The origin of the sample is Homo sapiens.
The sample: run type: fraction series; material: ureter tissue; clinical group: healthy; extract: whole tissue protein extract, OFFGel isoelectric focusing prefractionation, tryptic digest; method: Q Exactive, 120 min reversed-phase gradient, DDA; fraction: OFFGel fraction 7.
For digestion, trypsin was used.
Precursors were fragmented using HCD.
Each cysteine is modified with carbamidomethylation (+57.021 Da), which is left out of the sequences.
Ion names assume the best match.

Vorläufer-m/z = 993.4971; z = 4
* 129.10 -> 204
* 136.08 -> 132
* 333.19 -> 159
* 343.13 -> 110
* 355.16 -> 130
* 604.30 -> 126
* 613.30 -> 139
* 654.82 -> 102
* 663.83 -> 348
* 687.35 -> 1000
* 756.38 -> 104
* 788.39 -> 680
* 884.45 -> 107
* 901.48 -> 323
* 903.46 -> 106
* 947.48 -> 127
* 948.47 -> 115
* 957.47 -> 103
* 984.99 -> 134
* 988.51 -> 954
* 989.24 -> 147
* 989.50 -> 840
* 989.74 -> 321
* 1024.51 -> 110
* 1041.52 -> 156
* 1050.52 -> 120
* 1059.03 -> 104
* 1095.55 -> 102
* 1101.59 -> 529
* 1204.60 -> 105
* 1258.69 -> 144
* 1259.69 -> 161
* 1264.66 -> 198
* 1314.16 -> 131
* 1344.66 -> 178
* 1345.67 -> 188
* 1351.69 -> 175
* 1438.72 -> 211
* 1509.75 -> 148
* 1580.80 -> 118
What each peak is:
* 333.19 = y2+
* 687.35 = y5+
* 788.39 = y6+
* 901.48 = y7+
* 988.51 = y8+
* 1101.59 = y9+
* 1264.66 = y10+
* 1351.69 = y11+
* 1438.72 = y12+
* 1509.75 = y13+
* 1580.80 = y14+
* 1314.16 = y23++
* 1041.52 = b11+
* 1344.66 = b14+
* 1050.52 = b21++
* 957.47 = b28+++
* 1095.55 = b32+++
* 129.10 = y1-H2O+
* 884.45 = y7-NH3+
* 343.13 = b4-H2O+
* 1024.51 = b11-NH3+
* 613.30 = b13-H2O++
* 663.83 = b14-H2O++
* 1345.67 = b27-NH3++
* 989.24 = parent-NH3++++
* 355.16 = internal PEQ
* 136.08 = Y immonium
Best candidate: ADSSPVKAGVETTTPSKQSNNKYAASSYLSLTPEQWK
Confidence in the match: fairly high
Not ruled out: -
Formula: C173H272N46O61; Error: -0.1 ppm; Explained intensity: 73%; Bonds covered: 14 of 36; Neutral mass: 3969.959 Da